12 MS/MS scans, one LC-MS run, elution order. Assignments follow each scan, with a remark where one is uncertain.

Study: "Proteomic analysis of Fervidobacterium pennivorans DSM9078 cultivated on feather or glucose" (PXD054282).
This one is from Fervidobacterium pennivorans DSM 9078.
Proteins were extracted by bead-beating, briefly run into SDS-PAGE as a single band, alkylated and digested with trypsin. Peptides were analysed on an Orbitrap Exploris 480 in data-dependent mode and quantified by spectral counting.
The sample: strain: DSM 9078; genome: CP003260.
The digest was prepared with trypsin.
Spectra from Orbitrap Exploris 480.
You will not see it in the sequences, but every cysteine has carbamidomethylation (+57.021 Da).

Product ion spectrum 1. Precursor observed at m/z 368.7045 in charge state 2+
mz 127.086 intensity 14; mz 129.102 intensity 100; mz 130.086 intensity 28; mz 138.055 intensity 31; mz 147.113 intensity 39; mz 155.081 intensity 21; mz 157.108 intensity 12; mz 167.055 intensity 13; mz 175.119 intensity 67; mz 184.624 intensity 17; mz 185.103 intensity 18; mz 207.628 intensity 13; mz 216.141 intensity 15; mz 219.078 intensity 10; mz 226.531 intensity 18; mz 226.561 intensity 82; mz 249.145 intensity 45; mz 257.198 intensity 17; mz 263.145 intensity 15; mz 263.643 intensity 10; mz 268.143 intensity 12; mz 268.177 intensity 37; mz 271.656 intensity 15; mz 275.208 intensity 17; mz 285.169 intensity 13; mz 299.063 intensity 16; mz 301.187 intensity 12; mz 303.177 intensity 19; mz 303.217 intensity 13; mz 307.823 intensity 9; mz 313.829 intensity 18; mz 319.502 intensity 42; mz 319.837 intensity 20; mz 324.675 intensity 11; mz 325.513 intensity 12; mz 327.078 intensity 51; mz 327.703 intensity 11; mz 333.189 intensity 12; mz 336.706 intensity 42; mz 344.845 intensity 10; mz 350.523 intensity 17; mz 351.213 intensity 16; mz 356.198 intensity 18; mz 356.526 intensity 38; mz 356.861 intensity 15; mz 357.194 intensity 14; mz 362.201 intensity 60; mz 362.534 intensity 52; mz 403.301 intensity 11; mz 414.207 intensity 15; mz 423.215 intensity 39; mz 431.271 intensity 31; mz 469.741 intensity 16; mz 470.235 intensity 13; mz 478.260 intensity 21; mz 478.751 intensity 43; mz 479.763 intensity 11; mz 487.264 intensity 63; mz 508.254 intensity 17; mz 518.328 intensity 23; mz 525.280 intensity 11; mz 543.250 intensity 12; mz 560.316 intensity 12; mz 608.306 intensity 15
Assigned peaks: no assignments
Shortlist: not identified
Neutral mass: 735.394 Da

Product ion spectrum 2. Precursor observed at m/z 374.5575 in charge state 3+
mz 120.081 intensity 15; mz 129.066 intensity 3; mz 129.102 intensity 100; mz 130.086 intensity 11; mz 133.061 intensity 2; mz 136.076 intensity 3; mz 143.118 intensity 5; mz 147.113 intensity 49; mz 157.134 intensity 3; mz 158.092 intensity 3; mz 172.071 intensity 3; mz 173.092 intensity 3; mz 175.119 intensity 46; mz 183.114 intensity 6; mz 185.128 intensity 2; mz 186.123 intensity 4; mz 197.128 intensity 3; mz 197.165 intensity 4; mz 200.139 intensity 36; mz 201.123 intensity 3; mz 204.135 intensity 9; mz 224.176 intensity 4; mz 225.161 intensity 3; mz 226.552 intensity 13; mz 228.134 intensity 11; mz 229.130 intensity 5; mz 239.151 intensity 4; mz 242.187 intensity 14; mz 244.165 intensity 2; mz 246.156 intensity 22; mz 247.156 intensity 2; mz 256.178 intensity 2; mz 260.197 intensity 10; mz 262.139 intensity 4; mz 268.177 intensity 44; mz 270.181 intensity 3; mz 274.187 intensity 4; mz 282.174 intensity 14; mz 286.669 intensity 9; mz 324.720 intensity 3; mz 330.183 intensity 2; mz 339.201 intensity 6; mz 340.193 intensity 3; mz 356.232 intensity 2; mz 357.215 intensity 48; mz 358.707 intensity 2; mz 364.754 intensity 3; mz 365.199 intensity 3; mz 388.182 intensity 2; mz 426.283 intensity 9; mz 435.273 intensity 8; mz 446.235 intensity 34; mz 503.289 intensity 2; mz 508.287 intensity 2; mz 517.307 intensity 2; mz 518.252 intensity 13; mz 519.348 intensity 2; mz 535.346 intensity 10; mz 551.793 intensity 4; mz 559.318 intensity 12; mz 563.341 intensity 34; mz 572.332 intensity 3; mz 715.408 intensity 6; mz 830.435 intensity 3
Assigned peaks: 175.12 y1 +R; 246.16 y2 +A; 446.24 y4 +AE; 559.32 y5 +I; 256.18 b2 +VR; 426.28 b4 +IG; 563.34 b5 +H; 282.17 b5++; 158.09 y1-NH3; 229.13 y2-NH3; 239.15 b2-NH3; 120.08 b2-NH3++; 535.35 a5
Shortlist:
1. VRIGHIAEAR	75%
2. something unlisted	25%
Neutral mass: 1120.651 Da

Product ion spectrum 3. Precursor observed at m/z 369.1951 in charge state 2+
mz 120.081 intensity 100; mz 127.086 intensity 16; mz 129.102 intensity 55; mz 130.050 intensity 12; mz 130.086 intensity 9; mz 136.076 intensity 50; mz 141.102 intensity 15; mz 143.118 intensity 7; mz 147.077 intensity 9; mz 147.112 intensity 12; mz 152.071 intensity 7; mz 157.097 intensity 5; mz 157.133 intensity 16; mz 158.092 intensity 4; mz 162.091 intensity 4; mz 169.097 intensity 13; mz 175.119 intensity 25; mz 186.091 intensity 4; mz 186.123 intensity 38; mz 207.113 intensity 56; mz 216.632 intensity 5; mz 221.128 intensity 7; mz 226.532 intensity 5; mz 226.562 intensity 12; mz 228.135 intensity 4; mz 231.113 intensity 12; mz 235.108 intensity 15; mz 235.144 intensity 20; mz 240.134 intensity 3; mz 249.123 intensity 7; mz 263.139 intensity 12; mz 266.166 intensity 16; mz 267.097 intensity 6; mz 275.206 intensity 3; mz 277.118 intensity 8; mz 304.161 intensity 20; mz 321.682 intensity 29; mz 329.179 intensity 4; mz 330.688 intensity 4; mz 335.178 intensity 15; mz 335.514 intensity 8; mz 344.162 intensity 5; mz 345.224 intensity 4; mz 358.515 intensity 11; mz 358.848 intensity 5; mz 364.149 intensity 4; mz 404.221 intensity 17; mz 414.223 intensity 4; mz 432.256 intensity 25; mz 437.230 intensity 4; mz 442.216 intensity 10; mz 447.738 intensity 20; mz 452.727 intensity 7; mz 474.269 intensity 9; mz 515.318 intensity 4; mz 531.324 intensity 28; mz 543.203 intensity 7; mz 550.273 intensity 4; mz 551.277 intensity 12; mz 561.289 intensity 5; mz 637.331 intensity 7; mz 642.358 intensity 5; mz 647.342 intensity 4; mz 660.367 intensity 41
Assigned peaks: no assignments
Shortlist: unidentified
Neutral mass: 736.376 Da

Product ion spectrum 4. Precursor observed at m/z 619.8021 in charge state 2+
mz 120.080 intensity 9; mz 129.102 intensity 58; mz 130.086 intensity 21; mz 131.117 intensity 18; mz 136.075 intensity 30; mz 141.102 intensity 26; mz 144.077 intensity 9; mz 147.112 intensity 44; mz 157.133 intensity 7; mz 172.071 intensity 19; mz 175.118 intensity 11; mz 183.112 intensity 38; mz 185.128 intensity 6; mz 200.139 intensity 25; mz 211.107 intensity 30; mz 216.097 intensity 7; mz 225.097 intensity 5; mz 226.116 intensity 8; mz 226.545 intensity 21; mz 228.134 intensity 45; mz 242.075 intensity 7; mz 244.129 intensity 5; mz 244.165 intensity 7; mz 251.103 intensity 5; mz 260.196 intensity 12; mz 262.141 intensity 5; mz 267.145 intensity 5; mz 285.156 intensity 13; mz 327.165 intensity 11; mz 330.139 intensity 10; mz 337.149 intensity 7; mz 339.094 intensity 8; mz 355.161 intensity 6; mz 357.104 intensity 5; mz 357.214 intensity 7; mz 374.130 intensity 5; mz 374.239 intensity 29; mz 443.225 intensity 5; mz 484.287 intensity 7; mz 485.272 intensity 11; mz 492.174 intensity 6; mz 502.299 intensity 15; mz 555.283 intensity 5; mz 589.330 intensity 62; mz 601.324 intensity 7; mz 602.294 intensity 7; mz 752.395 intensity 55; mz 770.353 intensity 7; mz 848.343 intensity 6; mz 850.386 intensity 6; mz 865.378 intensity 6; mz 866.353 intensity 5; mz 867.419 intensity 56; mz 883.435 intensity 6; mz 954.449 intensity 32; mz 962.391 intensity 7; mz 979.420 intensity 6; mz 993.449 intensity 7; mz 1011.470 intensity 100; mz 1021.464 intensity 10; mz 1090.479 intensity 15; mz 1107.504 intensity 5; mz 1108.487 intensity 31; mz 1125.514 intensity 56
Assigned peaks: 147.11 y1 +K; 260.20 y2 +L; 374.24 y3 +N; 502.30 y4 +Q; 589.33 y5 +S; 752.40 y6 +Y; 867.42 y7 +D; 954.45 y8 +S; 1011.47 y9 +G; 1125.51 y10 +N; 228.13 b2 +IN; 285.16 b3 +G; 979.42 b9; 129.10 y1-H2O; 130.09 y1-NH3; 357.21 y3-NH3; 484.29 y4-H2O; 485.27 y4-NH3; 850.39 y7-NH3; 1107.50 y10-H2O; 1108.49 y10-NH3; 211.11 b2-NH3; 267.15 b3-H2O; 355.16 b4-NH3; 848.34 b8-NH3; 962.39 b9-NH3; 200.14 a2; 144.08 int NG-CO; 172.07 int NG; 216.10 int SQ; 251.10 int YS; 330.14 int SQN; 374.13 int NGSD; 443.23 int SQNL; 136.08 Y immonium
Shortlist:
1. INGSDYSQNLK	99%
PTMs: none; Bonds covered: 10 of 10; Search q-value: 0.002; Neutral mass: 1237.590 Da; Order not shown by the fragments: none

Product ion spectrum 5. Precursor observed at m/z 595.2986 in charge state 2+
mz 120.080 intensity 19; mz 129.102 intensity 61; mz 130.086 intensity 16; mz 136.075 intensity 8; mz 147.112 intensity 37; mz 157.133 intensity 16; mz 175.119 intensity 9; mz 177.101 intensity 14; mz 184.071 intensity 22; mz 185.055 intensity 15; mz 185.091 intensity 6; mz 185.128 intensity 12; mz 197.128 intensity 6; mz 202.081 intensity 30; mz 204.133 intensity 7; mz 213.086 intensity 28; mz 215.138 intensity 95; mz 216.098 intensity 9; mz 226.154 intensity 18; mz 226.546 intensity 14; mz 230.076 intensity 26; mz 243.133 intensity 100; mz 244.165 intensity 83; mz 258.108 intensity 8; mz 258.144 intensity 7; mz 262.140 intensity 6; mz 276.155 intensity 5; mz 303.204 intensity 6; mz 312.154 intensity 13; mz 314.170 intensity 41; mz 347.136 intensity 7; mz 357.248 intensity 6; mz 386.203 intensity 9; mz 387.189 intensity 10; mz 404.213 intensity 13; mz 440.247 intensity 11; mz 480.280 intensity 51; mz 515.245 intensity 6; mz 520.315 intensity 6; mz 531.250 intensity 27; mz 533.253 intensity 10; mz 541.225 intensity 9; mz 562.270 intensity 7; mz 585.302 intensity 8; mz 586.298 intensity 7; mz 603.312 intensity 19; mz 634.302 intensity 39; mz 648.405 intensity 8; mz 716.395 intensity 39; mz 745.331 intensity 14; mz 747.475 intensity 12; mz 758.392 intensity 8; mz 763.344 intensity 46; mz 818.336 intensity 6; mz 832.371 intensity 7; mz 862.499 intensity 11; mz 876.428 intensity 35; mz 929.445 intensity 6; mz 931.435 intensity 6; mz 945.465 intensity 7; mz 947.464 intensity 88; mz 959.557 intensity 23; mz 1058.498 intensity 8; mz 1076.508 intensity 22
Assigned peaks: 147.11 y1 +K; 276.16 y2 +E; 404.21 y3 +Q; 533.25 y4 +E; 634.30 y5 +T; 763.34 y6 +E; 876.43 y7 +L; 947.46 y8 +A; 1076.51 y9 +E; 243.13 b2 +LE; 314.17 b3 +A; 129.10 y1-H2O; 130.09 y1-NH3; 258.14 y2-H2O; 386.20 y3-H2O; 387.19 y3-NH3; 515.25 y4-H2O; 745.33 y6-H2O; 929.45 y8-H2O; 1058.50 y9-H2O; 215.14 a2; 586.30 p-H2O++; 157.13 int AL-CO; 185.13 int AL; 258.11 int EQ
Shortlist:
1. LEALETEQEK	99%
PTMs: none; Bonds covered: 9 of 9; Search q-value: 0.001; Neutral mass: 1188.583 Da; Order not shown by the fragments: none

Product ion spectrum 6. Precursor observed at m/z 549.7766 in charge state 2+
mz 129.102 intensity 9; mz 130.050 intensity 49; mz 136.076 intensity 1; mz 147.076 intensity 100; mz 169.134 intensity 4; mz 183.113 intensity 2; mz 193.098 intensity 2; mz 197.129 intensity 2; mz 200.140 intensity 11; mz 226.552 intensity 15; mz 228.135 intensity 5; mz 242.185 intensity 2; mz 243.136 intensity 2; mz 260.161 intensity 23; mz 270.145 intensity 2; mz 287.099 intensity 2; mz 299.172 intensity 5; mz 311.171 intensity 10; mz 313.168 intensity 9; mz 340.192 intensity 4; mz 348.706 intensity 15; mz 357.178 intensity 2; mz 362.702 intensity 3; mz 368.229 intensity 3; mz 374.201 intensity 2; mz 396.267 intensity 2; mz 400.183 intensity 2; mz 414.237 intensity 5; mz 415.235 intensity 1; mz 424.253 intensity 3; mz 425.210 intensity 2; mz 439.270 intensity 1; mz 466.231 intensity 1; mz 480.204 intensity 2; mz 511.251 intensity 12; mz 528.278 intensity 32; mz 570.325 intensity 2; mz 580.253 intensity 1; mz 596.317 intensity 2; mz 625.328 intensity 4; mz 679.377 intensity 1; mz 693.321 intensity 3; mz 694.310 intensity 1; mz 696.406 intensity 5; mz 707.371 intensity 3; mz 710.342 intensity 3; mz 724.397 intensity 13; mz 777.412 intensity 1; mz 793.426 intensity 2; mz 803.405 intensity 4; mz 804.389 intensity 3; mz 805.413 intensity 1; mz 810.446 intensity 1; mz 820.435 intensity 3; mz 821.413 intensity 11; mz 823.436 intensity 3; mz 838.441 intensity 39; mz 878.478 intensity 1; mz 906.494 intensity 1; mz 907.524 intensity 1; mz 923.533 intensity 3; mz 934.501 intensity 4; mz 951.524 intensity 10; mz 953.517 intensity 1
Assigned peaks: no assignments
Shortlist: unidentified
Neutral mass: 1097.539 Da

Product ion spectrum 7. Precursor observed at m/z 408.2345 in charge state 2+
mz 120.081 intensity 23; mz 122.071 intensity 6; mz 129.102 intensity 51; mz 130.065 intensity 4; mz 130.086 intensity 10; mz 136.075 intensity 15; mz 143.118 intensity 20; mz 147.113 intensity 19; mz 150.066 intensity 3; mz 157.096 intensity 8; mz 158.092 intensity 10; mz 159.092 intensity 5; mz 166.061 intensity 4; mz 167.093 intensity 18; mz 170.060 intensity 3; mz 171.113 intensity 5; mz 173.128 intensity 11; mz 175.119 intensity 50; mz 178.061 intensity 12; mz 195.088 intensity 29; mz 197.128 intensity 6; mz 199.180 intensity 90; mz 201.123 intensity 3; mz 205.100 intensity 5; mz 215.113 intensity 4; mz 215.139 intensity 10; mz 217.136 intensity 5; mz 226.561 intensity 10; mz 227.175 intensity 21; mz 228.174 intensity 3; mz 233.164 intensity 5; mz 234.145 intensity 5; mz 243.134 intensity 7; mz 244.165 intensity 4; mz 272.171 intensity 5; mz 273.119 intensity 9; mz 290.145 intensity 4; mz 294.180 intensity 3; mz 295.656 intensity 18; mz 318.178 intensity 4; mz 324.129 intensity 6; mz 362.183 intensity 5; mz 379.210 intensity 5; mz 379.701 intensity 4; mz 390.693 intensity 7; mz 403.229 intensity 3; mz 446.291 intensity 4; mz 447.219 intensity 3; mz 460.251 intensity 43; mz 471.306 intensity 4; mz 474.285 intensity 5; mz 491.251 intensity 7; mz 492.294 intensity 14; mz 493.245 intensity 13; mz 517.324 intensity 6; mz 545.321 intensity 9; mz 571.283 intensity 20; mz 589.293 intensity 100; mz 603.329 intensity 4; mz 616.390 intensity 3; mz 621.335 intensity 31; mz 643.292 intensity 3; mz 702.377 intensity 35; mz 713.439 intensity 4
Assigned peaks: 175.12 y1 +R; 290.15 y2 +D; 403.23 y3 +L; 460.25 y4 +G; 589.29 y5 +E; 702.38 y6 +L; 227.18 b2 +LL; 158.09 y1-NH3; 273.12 y2-NH3; 571.28 y5-H2O; 199.18 a2; 143.12 int GL-CO; 171.11 int GL; 215.14 int LE-CO; 243.13 int LE
Shortlist:
1. LLEGLDR	95%
PTMs: none; Bonds covered: 6 of 6; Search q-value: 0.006; Neutral mass: 814.454 Da; Order not shown by the fragments: none

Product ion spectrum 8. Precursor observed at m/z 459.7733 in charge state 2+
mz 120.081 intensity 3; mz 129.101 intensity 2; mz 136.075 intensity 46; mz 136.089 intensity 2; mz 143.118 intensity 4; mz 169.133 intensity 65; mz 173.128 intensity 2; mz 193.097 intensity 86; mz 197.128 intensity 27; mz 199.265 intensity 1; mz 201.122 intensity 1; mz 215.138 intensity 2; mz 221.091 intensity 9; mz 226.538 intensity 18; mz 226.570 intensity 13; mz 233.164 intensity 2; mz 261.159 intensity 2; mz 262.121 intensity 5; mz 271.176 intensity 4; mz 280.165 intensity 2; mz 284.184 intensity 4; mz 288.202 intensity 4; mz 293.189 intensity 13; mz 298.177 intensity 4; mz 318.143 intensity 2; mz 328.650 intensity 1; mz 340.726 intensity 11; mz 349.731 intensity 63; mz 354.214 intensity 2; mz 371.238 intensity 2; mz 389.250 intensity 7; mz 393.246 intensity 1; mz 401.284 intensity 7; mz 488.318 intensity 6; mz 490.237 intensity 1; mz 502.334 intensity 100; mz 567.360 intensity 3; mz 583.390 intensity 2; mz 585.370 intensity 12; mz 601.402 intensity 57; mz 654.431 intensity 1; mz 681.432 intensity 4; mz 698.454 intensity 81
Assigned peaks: no assignments
Shortlist: unassigned
Neutral mass: 917.532 Da

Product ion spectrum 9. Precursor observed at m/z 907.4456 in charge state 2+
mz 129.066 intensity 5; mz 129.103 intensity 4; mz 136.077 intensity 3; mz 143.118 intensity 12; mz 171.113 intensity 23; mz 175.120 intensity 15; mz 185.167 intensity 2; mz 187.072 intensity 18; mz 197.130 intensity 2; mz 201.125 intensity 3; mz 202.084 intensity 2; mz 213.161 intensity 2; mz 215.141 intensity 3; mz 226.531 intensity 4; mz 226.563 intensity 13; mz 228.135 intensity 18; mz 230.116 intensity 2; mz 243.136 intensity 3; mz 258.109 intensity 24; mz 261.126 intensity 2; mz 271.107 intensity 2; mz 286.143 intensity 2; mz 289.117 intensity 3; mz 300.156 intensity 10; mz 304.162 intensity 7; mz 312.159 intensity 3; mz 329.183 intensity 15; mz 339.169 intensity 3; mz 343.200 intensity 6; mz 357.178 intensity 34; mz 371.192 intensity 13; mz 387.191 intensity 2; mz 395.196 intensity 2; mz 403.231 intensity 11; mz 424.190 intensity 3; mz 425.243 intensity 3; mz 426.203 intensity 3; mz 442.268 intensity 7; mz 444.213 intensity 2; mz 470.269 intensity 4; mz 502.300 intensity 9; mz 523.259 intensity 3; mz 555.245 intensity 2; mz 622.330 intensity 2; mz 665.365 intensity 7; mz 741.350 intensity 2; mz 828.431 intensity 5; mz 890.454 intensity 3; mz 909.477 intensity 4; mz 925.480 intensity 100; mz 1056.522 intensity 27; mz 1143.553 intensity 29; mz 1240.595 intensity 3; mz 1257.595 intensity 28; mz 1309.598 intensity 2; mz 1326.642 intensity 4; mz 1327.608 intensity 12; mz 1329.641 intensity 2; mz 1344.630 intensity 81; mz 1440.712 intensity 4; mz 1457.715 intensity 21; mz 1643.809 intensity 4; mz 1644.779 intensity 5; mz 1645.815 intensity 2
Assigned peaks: no assignments
Shortlist: not identified
Neutral mass: 1812.877 Da

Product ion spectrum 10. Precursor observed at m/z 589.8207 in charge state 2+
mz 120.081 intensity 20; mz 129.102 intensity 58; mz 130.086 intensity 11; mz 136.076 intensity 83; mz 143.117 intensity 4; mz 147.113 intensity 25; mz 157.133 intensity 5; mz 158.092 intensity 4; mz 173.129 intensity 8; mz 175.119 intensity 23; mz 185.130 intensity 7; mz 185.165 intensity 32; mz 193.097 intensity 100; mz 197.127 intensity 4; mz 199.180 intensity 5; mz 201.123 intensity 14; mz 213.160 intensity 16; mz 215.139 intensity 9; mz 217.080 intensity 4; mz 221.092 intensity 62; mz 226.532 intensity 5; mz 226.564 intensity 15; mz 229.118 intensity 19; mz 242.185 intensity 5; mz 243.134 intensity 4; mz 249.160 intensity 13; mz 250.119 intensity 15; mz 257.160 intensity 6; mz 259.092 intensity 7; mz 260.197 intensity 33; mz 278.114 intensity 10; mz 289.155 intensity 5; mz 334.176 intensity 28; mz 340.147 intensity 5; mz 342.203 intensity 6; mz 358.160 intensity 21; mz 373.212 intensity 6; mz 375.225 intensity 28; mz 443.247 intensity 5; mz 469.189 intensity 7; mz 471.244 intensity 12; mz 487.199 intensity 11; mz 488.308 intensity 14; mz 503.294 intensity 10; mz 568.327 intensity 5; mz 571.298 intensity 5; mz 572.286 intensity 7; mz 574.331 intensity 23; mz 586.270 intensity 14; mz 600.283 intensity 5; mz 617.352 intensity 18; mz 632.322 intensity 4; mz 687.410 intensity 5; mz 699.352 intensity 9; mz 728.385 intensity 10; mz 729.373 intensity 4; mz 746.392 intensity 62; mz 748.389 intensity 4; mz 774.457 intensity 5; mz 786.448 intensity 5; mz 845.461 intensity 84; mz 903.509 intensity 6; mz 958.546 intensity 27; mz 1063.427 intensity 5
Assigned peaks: 147.11 y1 +K; 260.20 y2 +L; 375.23 y3 +D; 488.31 y4 +I; 617.35 y5 +E; 746.39 y6 +E; 845.46 y7 +V; 958.55 y8 +I; 221.09 b2 +GY; 334.18 b3 +I; 129.10 y1-H2O; 130.09 y1-NH3; 242.19 y2-H2O; 728.39 y6-H2O; 729.37 y6-NH3; 193.10 a2; 185.17 int IV-CO; 201.12 int VE-CO; 213.16 int IV; 215.14 int EI-CO; 229.12 int VE; 243.13 int EI; 259.09 int EE; 342.20 int IVE; 358.16 int VEE; 471.24 int IVEE; 136.08 Y immonium
Shortlist:
1. GYIVEEIDLK	99%
PTMs: none; Bonds covered: 8 of 9; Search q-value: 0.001; Neutral mass: 1177.627 Da; Order not shown by the fragments: G1-Y2

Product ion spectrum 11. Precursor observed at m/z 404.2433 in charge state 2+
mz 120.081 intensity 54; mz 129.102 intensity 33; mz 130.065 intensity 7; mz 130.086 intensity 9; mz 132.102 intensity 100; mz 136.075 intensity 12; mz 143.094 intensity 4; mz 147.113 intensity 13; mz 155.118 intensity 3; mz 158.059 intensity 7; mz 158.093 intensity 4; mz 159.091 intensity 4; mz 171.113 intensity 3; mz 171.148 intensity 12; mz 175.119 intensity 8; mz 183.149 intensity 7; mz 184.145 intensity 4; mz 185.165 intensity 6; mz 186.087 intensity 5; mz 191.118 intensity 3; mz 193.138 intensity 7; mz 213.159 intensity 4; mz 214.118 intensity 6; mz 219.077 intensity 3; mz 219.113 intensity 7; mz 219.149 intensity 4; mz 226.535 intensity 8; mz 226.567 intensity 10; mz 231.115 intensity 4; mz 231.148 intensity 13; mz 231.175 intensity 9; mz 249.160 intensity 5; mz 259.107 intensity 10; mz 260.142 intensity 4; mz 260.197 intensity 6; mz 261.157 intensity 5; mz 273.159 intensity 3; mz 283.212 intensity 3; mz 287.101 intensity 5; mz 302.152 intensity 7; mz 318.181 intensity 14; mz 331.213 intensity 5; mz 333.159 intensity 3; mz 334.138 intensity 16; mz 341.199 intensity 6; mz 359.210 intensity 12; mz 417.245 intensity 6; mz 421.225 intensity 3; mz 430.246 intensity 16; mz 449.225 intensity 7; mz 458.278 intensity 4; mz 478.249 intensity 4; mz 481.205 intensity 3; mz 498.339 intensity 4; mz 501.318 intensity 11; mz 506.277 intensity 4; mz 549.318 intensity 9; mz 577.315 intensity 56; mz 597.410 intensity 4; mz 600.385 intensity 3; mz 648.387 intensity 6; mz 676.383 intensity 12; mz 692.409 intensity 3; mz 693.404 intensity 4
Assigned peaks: 147.11 y1 +K; 260.20 y2 +L; 231.12 b2 +MV; 302.15 b3 +A; 449.23 b4 +F; 129.10 y1-H2O; 130.09 y1-NH3; 421.23 a4; 120.08 F immonium
Shortlist:
1. MVAFVLK	50%
2. something unlisted	50%
Neutral mass: 806.472 Da

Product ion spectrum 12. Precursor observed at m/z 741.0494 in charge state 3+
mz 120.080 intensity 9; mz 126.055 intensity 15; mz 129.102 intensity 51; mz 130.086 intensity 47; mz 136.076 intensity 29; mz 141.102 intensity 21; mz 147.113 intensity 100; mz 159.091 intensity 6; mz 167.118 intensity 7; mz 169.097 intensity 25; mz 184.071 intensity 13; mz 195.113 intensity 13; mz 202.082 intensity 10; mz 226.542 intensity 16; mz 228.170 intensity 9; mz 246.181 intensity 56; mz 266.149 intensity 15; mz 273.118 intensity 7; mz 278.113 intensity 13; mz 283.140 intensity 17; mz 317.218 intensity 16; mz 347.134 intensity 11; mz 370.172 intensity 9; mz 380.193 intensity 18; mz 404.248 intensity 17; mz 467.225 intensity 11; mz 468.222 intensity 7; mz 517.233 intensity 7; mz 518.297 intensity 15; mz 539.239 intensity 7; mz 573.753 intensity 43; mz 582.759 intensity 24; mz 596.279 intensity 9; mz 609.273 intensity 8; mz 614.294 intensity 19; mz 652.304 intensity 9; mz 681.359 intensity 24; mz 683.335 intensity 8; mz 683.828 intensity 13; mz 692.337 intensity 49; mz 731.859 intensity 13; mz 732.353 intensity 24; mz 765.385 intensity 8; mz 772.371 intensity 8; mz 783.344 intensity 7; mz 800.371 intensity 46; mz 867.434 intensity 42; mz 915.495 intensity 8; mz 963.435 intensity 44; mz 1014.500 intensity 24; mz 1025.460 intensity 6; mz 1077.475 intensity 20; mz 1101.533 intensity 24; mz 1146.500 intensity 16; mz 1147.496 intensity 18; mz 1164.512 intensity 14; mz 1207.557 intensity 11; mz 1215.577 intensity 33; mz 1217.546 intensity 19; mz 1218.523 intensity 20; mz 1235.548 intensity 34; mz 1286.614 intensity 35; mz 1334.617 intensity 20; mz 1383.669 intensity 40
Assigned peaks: 652.30 y5; 765.39 y6 +L; 1025.46 y8 +EM; 867.43 y15++; 915.50 b9; 120.08 F immonium
Shortlist:
1. GMTVVKAEVPLAEMLDFQSR	50%
2. something unlisted	50%
Neutral mass: 2220.126 Da